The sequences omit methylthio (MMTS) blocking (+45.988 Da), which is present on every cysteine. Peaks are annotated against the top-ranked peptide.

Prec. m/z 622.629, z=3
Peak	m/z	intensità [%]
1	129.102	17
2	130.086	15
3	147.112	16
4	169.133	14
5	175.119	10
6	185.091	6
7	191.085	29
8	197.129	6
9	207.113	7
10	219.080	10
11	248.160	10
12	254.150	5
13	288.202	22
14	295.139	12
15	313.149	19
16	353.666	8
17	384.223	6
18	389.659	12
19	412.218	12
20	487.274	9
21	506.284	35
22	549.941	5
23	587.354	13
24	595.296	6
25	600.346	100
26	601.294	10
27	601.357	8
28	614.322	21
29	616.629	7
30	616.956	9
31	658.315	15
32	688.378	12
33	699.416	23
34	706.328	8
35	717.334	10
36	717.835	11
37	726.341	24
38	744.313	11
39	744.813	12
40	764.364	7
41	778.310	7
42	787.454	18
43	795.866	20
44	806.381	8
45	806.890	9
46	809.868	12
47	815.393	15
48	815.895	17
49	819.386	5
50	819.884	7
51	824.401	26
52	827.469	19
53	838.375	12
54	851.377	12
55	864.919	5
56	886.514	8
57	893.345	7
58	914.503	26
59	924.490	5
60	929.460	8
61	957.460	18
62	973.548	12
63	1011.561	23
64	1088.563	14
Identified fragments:
- 147.112: y1+ +K
- 248.160: y2+ +T
- 886.514: y8+
- 973.548: y9+ +S
- 487.274: y9++
- 1088.563: y10+ +D
- 726.341: y13++ +PLD(ca)
- 824.401: y15++ +PV
- 549.941: y15+++
- 219.080: b2+ +M(ox)A
- 778.310: b7+
- 893.345: b8+ +D
- 809.868: b15++
- 129.102: y1-H2O+
- 130.086: y1-NH3+
- 717.334: y13-H2O++
- 717.835: y13-NH3++
- 815.393: y15-H2O++
- 815.895: y15-NH3++
- 744.313: b14-H2O++
- 744.813: b14-NH3++
- 851.377: b16-H2O++
- 191.085: a2+
- 601.294: precursor-CH4SO+++
- 616.629: precursor-H2O+++
- 616.956: precursor-NH3+++
Proposed peptides:
1. M(ox)APVPLDDSNRPASLTK, carrying a calcium ion in place of two protons (+37.947 Da) at an undetermined site, probability 0.40
2. something else, probability 0.60
Precursor neutral mass: 1864.865 Da

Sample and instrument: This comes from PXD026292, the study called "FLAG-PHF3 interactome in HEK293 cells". Source organism: Homo sapiens. Sample details: strain: HEK293T; material: cells (anti-FLAG immunoprecipitate); treatment: empty vector control; time: 48 h after transfection; extract: glycine eluate, trypsin digest. The enzyme used for digestion was trypsin. Instrument = Q Exactive; fragmentation = HCD.